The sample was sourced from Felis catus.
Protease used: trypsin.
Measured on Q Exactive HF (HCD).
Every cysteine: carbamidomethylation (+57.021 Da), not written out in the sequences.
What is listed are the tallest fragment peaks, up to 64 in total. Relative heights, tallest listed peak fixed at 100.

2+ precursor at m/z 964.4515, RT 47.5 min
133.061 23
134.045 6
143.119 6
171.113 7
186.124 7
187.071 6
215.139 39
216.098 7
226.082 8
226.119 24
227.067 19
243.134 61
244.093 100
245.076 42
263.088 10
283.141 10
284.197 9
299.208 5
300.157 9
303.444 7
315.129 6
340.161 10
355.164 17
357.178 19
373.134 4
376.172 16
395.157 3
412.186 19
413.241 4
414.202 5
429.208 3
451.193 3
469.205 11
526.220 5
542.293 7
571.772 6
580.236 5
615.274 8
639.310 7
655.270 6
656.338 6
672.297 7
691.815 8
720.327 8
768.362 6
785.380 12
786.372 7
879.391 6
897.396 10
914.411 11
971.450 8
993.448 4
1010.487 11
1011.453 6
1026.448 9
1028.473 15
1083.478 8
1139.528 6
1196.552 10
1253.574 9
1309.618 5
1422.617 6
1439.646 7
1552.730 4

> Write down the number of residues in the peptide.
The peptide has 18 residues.

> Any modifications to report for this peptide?
The answer is no.

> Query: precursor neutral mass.
Taking the proton mass 1.00728 off the m/z and then multiplying by 2 gives 1926.888 Da.

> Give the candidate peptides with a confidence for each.
DQLGKNEEGGPQEGILED
Posterior probability: 99%

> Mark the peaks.
134.045 is y1; 143.119 is int. LG-CO; 171.113 is int. LG; 186.124 is int. GK; 187.071 is int. EG; 215.139 is int. LE-CO; 216.098 is a2; 226.082 is b2-H2O; 226.119 is int. PQ; 227.067 is b2-NH3; 243.134 is int. LE; 244.093 is b2; 245.076 is y2-H2O; 263.088 is y2; 283.141 is int. GPQ; 284.197 is int. GIL; 299.208 is int. LGK; 300.157 is int. EGI; 315.129 is int. QEG; 340.161 is int. GGPQ; 355.164 is int. PQE; 357.178 is b3; 373.134 is int. NEE; 376.172 is y3; 412.186 is int. GPQE; 413.241 is int. EGIL; 414.202 is b4; 429.208 is int. GKNE; 542.293 is b5; 639.310 is b6-NH3; 656.338 is b6; 691.815 is b13 2+; 720.327 is b14 2+; 768.362 is b7-NH3; 785.380 is b7; 786.372 is y15 2+; 897.396 is b8-NH3; 971.450 is b9; 1028.473 is b10; 1253.574 is b12; 1422.617 is b14-NH3; 1439.646 is b14; 1552.730 is b15